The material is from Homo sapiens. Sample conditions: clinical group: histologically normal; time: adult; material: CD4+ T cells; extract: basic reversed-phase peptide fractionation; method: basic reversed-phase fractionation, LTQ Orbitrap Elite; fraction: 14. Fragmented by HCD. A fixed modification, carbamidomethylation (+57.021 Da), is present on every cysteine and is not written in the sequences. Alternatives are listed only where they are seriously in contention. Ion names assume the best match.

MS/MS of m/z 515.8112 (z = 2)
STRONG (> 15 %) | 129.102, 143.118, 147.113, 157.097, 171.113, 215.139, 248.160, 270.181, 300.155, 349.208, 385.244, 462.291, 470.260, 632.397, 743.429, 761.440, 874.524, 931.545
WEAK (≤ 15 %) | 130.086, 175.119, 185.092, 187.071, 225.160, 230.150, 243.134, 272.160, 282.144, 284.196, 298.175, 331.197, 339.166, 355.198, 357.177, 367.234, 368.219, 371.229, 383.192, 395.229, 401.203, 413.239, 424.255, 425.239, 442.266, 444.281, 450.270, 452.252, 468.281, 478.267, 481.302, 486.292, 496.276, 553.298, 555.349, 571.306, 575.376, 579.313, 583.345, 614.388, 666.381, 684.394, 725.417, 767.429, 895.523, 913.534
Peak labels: 147.11 -> y1 | 248.16 -> y2 | 349.21 -> y3 | 462.29 -> y4 | 575.38 -> y5 | 632.40 -> y6 | 761.44 -> y7 | 874.52 -> y8 | 931.55 -> y9 | 157.10 -> b2 | 270.18 -> b3 | 130.09 -> y1-NH3 | 230.15 -> y2-H2O | 331.20 -> y3-H2O | 444.28 -> y4-H2O | 614.39 -> y6-H2O | 743.43 -> y7-H2O | 913.53 -> y9-H2O | 129.10 -> a2 | 143.12 -> internal-GL-CO | 171.11 -> internal-GL | 187.07 -> internal-EG | 215.14 -> internal-LT | 243.13 -> internal-LE | 282.14 -> internal-GLE-H2O | 284.20 -> internal-GLL | 300.16 -> internal-GLE | 357.18 -> internal-GLEG | 385.24 -> internal-GLLT | 413.24 -> internal-LEGL
First choice: VGLEGLLTTK
How sure: 0.99
Modified residues: none
Formula: C46H83N11O15
Mass error: +0.8 ppm
Intensity explained: 82%
Bonds covered: 9 of 9
Protein: Delta-1-pyrroline-5-carboxylate synthase (ALDH18A1, P54886)
Location: 752-761
Protein's organism: Homo sapiens
Residues whose order the peaks leave open: none